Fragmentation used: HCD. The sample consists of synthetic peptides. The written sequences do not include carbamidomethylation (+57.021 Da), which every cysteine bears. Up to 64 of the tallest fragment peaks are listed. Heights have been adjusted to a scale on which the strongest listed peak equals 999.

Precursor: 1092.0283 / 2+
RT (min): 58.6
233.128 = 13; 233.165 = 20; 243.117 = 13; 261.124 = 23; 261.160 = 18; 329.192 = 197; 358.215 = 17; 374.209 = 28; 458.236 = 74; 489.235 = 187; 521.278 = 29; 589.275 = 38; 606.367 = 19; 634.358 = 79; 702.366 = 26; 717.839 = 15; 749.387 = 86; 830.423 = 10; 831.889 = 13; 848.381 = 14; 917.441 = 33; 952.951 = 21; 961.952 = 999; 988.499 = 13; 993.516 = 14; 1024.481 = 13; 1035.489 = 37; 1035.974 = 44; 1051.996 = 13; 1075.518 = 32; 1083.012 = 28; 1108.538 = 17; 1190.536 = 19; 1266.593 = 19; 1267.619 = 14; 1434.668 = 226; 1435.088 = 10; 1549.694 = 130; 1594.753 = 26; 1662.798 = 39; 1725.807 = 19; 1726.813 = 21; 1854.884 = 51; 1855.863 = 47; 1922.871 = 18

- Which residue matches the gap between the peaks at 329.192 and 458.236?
  The gap amounts to 129.044; the matching residue is glutamate (E) at residue mass 129.043.

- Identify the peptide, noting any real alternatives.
  - LFPYLDPFDSASQLMEPGR (99%)

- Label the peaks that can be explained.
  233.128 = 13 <PY-CO internal>; 233.165 = 20 <a2>; 243.117 = 13 <unknown>; 261.124 = 23 <PY internal>; 261.160 = 18 <b2>; 329.192 = 197 <y3>; 358.215 = 17 <b3>; 374.209 = 28 <PYL internal>; 458.236 = 74 <y4>; 489.235 = 187 <PYLD internal>; 521.278 = 29 <b4>; 589.275 = 38 <y5>; 606.367 = 19 <a5>; 634.358 = 79 <b5>; 702.366 = 26 <y6>; 717.839 = 15 <y13^2>; 749.387 = 86 <b6>; 830.423 = 10 <y7>; 831.889 = 13 <y15^2>; 848.381 = 14 <unknown>; 917.441 = 33 <y8>; 952.951 = 21 <y17-H2O^2>; 961.952 = 999 <y17^2>; 988.499 = 13 <y9>; 993.516 = 14 <b8>; 1024.481 = 13 <unknown>; 1035.489 = 37 <y18^2>; 1035.974 = 44 <unknown>; 1051.996 = 13 <unknown>; 1075.518 = 32 <y10>; 1083.012 = 28 <prec-H2O^2>; 1108.538 = 17 <b9>; 1190.536 = 19 <y11>; 1266.593 = 19 <b11>; 1267.619 = 14 <unknown>; 1434.668 = 226 <y13>; 1435.088 = 10 <unknown>; 1549.694 = 130 <y14>; 1594.753 = 26 <b14>; 1662.798 = 39 <y15>; 1725.807 = 19 <b15>; 1726.813 = 21 <b15 iso1>; 1854.884 = 51 <b16>; 1855.863 = 47 <unknown>; 1922.871 = 18 <y17>

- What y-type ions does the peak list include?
  y3, y4, y5, y6, y7, y8, y9, y10, y11, y13, y14, y15, y17 and y18.

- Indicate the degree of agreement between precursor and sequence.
  Error +0.7 ppm vs. calculated m/z 1092.0275.

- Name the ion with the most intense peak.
  Ion y17^2 is the peak at m/z 961.952: the last 17 residues (PYLDPFDSASQLMEPGR), charge 2+.

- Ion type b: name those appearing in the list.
  b2, b3, b4, b5, b6, b8, b9, b11, b14, b15 and b16.